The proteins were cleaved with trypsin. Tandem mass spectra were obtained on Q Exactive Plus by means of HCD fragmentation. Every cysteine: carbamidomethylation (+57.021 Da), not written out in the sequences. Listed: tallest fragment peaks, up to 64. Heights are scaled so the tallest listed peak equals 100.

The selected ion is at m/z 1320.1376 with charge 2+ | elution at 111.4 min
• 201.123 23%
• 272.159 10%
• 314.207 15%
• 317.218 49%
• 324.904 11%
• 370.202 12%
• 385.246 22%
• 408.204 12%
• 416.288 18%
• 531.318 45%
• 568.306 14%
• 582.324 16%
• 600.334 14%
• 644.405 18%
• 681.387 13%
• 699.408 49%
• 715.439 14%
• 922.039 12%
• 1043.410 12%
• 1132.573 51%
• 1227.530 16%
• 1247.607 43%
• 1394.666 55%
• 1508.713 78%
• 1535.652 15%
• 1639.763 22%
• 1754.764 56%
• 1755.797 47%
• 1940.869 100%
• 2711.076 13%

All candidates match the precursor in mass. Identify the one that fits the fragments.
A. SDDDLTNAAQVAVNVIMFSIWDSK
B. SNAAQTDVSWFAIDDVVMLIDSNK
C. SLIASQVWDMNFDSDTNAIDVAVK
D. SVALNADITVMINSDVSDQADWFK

SLIASQVWDMNFDSDTNAIDVAVK, listed as C. Matched b and y fragment ions: 0 for A, 0 for B, 17 for C and 0 for D.

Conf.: 0.99
Ion assignments:
b2: 201.123
internal IAS: 272.159
b3: 314.207
y3: 317.218
b4: 385.246
y4: 416.288
y5: 531.318
b6-18: 582.324
b6: 600.334
y6: 644.405
b7-18: 681.387
b7: 699.408
y7: 715.439
y11: 1132.573
y12: 1247.607
y13: 1394.666
y14: 1508.713
y15: 1639.763
y16: 1754.764
y17: 1940.869